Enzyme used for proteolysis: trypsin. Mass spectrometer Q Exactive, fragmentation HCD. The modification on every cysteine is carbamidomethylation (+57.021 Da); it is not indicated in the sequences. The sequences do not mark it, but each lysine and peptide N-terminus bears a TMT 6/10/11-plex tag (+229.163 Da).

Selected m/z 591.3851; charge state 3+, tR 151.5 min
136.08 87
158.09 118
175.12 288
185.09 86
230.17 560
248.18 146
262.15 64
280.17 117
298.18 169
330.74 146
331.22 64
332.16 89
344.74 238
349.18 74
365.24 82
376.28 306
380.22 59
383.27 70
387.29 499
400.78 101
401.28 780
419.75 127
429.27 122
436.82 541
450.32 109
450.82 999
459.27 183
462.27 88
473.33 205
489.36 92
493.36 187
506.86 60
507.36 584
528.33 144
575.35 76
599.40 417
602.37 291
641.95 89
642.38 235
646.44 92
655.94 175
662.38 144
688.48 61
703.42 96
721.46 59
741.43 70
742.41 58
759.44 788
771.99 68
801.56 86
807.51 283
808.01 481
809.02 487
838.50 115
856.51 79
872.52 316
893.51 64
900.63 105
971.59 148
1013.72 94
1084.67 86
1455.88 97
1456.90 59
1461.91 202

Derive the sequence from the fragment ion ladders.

The neutral mass of the precursor (m/z 591.3851, 3+) is 1771.133 Da.

The y series is read from the C-terminus and starts from water plus a proton (19.018):
y1 175.12: +156.10 = R
y2 262.15: +87.03 = S
y3 349.18: +87.03 = S
y4 462.27: +113.09 = L/I
y5 575.35: +113.08 = L/I
y6 662.38: +87.03 = S
y7 759.44: +97.06 = P
y8 872.52: +113.08 = L/I
y9 971.59: +99.07 = V
y10 1084.67: +113.08 = L/I
The whole peptide (MH+) lies 687.47 above the last y ion, matching a gap that fits K(+229.16) + T, after taking off the terminal +229.16 (order open)

Stepping through the b ions from the N-terminus, beginning from a proton (1.007):
b1 331.22: +330.21 = T with the terminal +229.16
b2 688.48: +357.26 = K(+229.16)
b3 801.56: +113.08 = L/I
b4 900.63: +99.07 = V
b5 1013.72: +113.09 = L/I

The matched peptide is TKLVLPSLISSR, calculated mass 1771.134 Da. The masses do not tell L from I, so that choice is not read from the ladders.

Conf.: 99%
Fragment annotation: 175.12 = y1, 262.15 = y2, 349.18 = y3, 462.27 = y4, 575.35 = y5, 662.38 = y6, 759.44 = y7, 380.22 = y7++, 872.52 = y8, 971.59 = y9, 1084.67 = y10, 721.46 = y11++, 331.22 = b1, 688.48 = b2, 344.74 = b2++, 801.56 = b3, 401.28 = b3++, 900.63 = b4, 450.82 = b4++, 1013.72 = b5, 507.36 = b5++, 599.40 = b7++, 655.94 = b8++, 158.09 = y1-NH3, 332.16 = y3-NH3, 741.43 = y7-H2O, 742.41 = y7-NH3, 185.09 = internal-PS, 280.17 = internal-LPS-H2O, 298.18 = internal-LPS, 230.17 = whole tag